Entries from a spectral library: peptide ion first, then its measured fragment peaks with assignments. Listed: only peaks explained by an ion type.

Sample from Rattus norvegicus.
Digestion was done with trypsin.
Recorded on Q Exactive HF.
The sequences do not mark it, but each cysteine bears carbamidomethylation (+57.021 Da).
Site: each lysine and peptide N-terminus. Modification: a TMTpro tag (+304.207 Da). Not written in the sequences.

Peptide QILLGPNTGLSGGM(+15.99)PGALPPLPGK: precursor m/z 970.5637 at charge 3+
(912.584 | 100) y6
(605.394 | 48) y3
(772.525 | 27) b4
(659.441 | 16) b3
(829.550 | 14) b5
(451.320 | 12) y1
(226.119 | 11) int. PGA
(815.531 | 10) y5
(546.357 | 8) b2
(433.273 | 7) b1
(1311.800 | 6) b10
(1250.780 | 6) y10
(718.479 | 5) y4
(1512.872 | 5) b13
(308.197 | 5) int. LPP
(1198.714 | 5) b9
(1141.688 | 5) b8
(305.215 | 4) tag ion
(379.234 | 4) int. ALPP
(1659.907 | 4) b14
(1398.829 | 4) b11
(1040.643 | 4) b7
(1494.850 | 4) b13-18
Certainty: 0.99

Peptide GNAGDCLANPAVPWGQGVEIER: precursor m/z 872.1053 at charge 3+
(1170.589 | 100) y10
(879.394 | 31) b6
(1177.558 | 22) b9
(719.364 | 22) b5
(1063.515 | 20) b8
(1437.748 | 16) y13
(992.478 | 16) b7
(887.457 | 14) y8
(1269.658 | 10) y11
(169.097 | 10) int. PA
(547.316 | 8) b3
(1073.537 | 8) y9
(604.337 | 7) b4
(283.138 | 6) int. ANP
(1328.621 | 6) b11-17
(1274.611 | 5) b10
(1153.566 | 5) y10-17
(702.378 | 5) y6
(476.279 | 5) b2
(212.103 | 4) int. NP
(141.102 | 4) int. PA-28
(1340.695 | 3) y12
(1551.790 | 3) y14
(175.119 | 3) y1
(851.402 | 3) a6
(964.483 | 3) a7
(268.165 | 3) int. PAV
(1149.564 | 2) a9
(417.245 | 2) y3
(1345.648 | 2) b11
(830.436 | 2) y7
(1152.578 | 2) y10-18
(1160.534 | 2) b9-17
(469.219 | 1) int. PWGQ
(1622.827 | 1) y15
(1035.521 | 1) a8
(1444.715 | 1) b12
(546.286 | 1) y4
(1056.510 | 1) y9-17
(159.092 | 1) imm. W
(870.431 | 1) y8-17
(299.171 | 1) int. LAN
(341.160 | 1) int. PWG
(862.367 | 1) b6-17
Certainty: 0.99

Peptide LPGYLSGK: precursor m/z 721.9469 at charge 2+
(1025.595 | 100) y7
(418.298 | 73) b1
(1442.885 | 48) p
(390.303 | 32) a1
(305.214 | 24) tag ion
(595.374 | 24) y3
(451.320 | 19) y1
(708.458 | 13) y4
(508.341 | 13) y2
(735.438 | 8) b4
(136.076 | 7) imm. Y
(928.542 | 7) y6
(848.520 | 7) b5
(318.145 | 6) int. PGY
(1007.585 | 4) y7-18
(707.443 | 4) a4
(572.373 | 3) b3
(871.524 | 3) y5
(155.081 | 3) int. PG
(935.551 | 3) b6
(513.301 | 2) y7^2+
(431.229 | 2) int. PGYL
Certainty: 0.99